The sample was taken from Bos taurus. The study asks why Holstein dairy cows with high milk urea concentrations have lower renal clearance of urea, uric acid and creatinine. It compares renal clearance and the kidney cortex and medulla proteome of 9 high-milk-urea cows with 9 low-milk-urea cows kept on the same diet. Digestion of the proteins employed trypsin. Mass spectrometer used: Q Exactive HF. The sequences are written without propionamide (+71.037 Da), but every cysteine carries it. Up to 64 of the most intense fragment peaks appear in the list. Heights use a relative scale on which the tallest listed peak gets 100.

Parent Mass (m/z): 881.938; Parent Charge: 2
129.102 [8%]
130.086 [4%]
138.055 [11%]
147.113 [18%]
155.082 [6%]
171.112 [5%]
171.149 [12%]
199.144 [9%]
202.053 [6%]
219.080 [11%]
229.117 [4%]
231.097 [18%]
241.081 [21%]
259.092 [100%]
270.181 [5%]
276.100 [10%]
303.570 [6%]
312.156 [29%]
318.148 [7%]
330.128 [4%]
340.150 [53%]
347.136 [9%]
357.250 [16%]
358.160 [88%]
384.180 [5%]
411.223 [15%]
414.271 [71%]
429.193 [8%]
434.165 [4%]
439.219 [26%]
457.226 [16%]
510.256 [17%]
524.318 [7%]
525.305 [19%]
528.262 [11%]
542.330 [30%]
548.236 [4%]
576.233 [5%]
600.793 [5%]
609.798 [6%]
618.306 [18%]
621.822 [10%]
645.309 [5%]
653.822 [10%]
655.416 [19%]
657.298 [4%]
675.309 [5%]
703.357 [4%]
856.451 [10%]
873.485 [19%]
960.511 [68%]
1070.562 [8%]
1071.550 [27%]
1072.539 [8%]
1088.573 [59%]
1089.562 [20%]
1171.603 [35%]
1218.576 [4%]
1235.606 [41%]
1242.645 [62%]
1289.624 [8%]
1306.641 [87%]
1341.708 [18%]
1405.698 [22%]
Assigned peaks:
ion	m/z
y1 +K	147.11
y3 +PL	357.25
y4 +G	414.27
y5 +Q	542.33
y6 +L	655.42
y7 +W[+31.9898]	873.49
y8 +S	960.51
y9 +Q	1088.57
y10 +M[+15.9949]	1235.61
y10 2+	618.31
y11 +A	1306.64
y11 2+	653.82
y12 +V	1405.70
y12 2+	703.36
b2 +EE	259.09
b3 +V	358.16
b4 +V	457.23
b5 +A	528.26
b6 +M[+15.9949]	675.31
y1-H2O	129.10
y1-NH3	130.09
y5-NH3	525.31
y7-NH3	856.45
y9-H2O	1070.56
y9-NH3	1071.55
y10-CH4SO	1171.60
y10-NH3	1218.58
y10-NH3 2+	609.80
y11-CH4SO	1242.65
y11-NH3	1289.62
y11-CH4SO 2+	621.82
y11-NH3 2+	645.31
y12-CH4SO	1341.71
b2-H2O	241.08
b3-H2O	340.15
b4-H2O	439.22
b5-H2O	510.26
b6-H2O	657.30
a2	231.10
internal GP	155.08
internal VA	171.11
internal VV-CO	171.15
internal VV	199.14
internal AM[+15.9949]	219.08
internal EV	229.12
internal VVA	270.18
internal M[+15.9949]Q	276.10
internal VAM[+15.9949]	318.15
internal AM[+15.9949]Q	347.14
internal QSW[+31.9898]	434.17
Shortlist:
#1 EEVVAM[+15.9949]QSW[+31.9898]LQGPLK (fairly high)
Cleavages seen: 12 of 14 | Neutral mass: 1761.861 Da | Residues whose order the peaks leave open: P13-L14